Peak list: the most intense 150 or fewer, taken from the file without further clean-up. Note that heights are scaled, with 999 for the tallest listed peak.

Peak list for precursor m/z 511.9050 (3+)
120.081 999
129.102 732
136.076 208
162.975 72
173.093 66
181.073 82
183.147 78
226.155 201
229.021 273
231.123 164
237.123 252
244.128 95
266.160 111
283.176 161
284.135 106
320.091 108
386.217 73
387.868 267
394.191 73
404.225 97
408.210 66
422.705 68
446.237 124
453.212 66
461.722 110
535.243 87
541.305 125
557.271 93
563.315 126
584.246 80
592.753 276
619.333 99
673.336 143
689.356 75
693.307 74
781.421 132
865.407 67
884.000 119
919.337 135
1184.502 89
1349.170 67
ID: KHPESNTAGM[Oxidation]DIFA (prob. 0.90)
PTMs: oxidation on M10
Chemical formula: C65H100N18O23S
Error: +0.1 ppm
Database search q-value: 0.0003
Source protein: Chloride intracellular channel protein 4 (CLIC4, Q9Y696)
Position in protein: 110-123
Taxon: Homo sapiens
Labelled peaks: y2 237.123; b2 266.160; b8 865.407; b9++ 461.722; b10++ 535.243; b11 1184.502; b11++ 592.753; b9-NH3++ 453.212; b11-NH3++ 584.246; int GM[Oxidation]D 320.091; imm. F 120.081

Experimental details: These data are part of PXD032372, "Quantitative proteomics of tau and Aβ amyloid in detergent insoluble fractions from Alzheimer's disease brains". Sample species: Homo sapiens. The sample: material: frontal cortex; clinical group: Alzheimer's disease. Proteins were subjected to digestion with Lys-N. Data were collected with HCD fragmentation on Orbitrap Eclipse.